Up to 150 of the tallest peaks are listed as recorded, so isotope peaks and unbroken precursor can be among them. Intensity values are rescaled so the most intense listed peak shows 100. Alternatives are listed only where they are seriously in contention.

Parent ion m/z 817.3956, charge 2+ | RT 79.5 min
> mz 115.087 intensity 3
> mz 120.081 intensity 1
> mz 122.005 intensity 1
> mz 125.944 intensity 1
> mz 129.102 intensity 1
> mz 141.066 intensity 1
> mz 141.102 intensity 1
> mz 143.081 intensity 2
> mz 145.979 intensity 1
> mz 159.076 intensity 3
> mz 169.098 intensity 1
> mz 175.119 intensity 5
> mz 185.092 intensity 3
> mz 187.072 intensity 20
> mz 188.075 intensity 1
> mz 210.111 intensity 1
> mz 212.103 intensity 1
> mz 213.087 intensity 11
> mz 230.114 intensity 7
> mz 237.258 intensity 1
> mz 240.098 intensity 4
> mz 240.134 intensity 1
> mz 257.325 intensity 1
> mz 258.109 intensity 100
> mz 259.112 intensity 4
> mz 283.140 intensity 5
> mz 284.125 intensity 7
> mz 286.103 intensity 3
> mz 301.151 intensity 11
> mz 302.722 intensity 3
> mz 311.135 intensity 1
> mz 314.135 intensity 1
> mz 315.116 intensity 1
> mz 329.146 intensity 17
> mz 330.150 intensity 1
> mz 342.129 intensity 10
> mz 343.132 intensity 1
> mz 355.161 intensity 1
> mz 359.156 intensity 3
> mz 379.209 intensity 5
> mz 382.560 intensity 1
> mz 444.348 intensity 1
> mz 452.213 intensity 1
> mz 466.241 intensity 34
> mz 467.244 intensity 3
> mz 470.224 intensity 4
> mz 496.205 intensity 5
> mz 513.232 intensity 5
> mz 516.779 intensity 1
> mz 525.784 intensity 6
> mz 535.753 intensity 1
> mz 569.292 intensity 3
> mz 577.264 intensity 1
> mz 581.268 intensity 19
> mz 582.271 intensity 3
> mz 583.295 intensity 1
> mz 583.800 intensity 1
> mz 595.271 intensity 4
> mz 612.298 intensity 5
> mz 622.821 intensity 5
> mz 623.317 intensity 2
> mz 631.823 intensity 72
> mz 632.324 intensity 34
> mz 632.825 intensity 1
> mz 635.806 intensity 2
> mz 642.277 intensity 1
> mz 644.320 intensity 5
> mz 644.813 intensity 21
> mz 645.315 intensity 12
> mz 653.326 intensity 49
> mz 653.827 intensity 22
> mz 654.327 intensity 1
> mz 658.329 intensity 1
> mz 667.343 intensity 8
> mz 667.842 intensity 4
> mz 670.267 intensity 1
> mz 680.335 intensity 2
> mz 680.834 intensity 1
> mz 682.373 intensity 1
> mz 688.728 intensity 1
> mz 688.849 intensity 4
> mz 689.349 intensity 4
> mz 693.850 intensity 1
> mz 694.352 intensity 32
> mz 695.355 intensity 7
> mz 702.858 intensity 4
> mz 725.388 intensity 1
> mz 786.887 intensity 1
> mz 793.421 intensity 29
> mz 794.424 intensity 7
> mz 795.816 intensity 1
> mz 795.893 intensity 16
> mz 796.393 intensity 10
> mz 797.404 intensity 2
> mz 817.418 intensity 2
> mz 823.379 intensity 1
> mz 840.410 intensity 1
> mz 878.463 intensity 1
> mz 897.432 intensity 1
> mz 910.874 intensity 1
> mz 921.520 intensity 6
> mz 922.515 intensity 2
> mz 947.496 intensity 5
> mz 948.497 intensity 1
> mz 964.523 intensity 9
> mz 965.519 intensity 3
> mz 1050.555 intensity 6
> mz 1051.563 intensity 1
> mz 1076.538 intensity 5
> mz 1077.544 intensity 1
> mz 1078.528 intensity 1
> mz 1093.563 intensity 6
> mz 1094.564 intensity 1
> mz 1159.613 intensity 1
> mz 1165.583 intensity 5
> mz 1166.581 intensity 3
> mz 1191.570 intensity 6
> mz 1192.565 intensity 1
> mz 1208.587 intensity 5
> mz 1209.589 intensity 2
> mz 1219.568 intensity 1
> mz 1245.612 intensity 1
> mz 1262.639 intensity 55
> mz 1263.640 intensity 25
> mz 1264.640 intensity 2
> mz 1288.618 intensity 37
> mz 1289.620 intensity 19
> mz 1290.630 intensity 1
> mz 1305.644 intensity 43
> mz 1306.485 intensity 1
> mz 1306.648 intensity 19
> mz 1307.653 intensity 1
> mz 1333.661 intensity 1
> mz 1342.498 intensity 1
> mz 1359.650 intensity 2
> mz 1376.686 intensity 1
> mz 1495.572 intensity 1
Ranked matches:
* ADAAPDEK[Carbamyl]VLDSGFR, firm, 99%
Chemical formula: C69H108N20O26
From protein: Polymeric immunoglobulin receptor (PIGR, P01833)
Identified fragments:
m/z 258.109: b3
m/z 653.326: y11++
m/z 1305.644: y11
m/z 1288.618: y11-NH3
m/z 466.241: y4
m/z 694.352: y6
m/z 793.421: y7
m/z 653.827: y11++ isotope
m/z 644.813: y11-NH3++
m/z 187.072: b2
m/z 1306.648: y11 isotope
m/z 1289.620: y11-NH3 isotope
m/z 581.268: y5
m/z 329.146: b4
m/z 645.315: y11-NH3++ isotope
m/z 213.087: int. PD
m/z 301.151: a4
m/z 342.129: int. PDE
m/z 964.523: y8
m/z 794.424: y7 isotope
m/z 284.125: int. APD
m/z 695.355: y6 isotope
m/z 230.114: a3
m/z 1093.563: y9
m/z 1191.570: y10-NH3
m/z 379.209: y3
m/z 1208.587: y10
m/z 612.298: int. PDEK[Carbamyl]V
m/z 175.119: y1
m/z 947.496: y8-NH3
m/z 513.232: int. PDEK[Carbamyl]
m/z 1076.538: y9-NH3
m/z 644.320: y11-H2O++
m/z 259.112: b3 isotope
m/z 240.098: b3-H2O
m/z 688.849: y12++
m/z 689.349: y12++ isotope
m/z 467.244: y4 isotope
m/z 159.076: a2
m/z 115.087: int. AA-CO
m/z 965.519: y8 isotope
m/z 582.271: y5 isotope
m/z 185.092: int. PD-CO
m/z 1209.589: y10 isotope
m/z 1359.650: y12-NH3
m/z 680.335: y12-NH3++
m/z 143.081: int. AA
m/z 240.134: int. AAP
m/z 948.497: y8-NH3 isotope
m/z 1307.653: y11 2nd isotope
m/z 311.135: b4-H2O
m/z 1094.564: y9 isotope
m/z 169.098: int. AP
m/z 725.388: int. PDEK[Carbamyl]VL
m/z 1077.544: y9-NH3 isotope
m/z 343.132: int. PDE isotope
m/z 330.150: b4 isotope
m/z 141.102: int. AP-CO
m/z 680.834: y12-NH3++ isotope
m/z 188.075: b2 isotope
m/z 1376.686: y12
m/z 642.277: a7
m/z 1192.565: y10-NH3 isotope
m/z 654.327: y11++ 2nd isotope
m/z 670.267: b7
m/z 355.161: int. DAAP
m/z 120.081: immonium F
m/z 1290.630: y11-NH3 2nd isotope

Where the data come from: The sample comes from Homo sapiens. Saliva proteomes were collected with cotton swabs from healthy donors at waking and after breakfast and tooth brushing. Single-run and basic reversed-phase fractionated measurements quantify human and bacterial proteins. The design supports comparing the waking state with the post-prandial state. Digestion protease: trypsin. The fragmentation method was HCD.